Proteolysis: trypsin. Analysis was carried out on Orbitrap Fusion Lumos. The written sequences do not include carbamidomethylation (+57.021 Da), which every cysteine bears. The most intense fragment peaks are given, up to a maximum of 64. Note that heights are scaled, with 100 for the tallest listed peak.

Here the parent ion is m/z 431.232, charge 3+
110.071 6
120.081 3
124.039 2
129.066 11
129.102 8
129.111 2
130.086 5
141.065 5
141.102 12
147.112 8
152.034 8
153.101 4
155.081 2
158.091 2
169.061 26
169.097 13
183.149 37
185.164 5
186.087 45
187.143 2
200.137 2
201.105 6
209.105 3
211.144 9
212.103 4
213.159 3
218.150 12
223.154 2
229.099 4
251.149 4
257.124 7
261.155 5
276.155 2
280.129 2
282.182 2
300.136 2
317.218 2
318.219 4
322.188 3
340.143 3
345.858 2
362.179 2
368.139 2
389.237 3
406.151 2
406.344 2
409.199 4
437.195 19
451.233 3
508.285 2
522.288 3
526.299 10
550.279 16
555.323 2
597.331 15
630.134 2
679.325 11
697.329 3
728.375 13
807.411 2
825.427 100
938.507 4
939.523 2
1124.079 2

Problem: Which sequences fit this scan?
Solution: GQAPLPMAHIEK
Confidence: near certain

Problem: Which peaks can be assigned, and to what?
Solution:
110.071  imm(H)
129.102  y1-H2O
130.086  y1-NH3
141.102  int(AP-CO)
147.112  y1
158.091  a2
169.061  b2-NH3
169.097  int(AP)
183.149  int(PL-CO)
186.087  b2
201.105  int(PM-CO)
209.105  int(AH)
211.144  int(PL)
223.154  int(HI-CO)
229.099  int(PM)
251.149  int(HI)
257.124  b3
276.155  y2
282.182  int(APL)
300.136  int(PMA)
322.188  int(AHI)
340.143  int(MAH)
345.858  y9^3
389.237  y3
437.195  int(PMAH)
508.285  y4-H2O
526.299  y4
550.279  int(PMAHI)
597.331  y5
679.325  int(PMAHIE)
728.375  y6
807.411  y7-H2O
825.427  y7
938.507  y8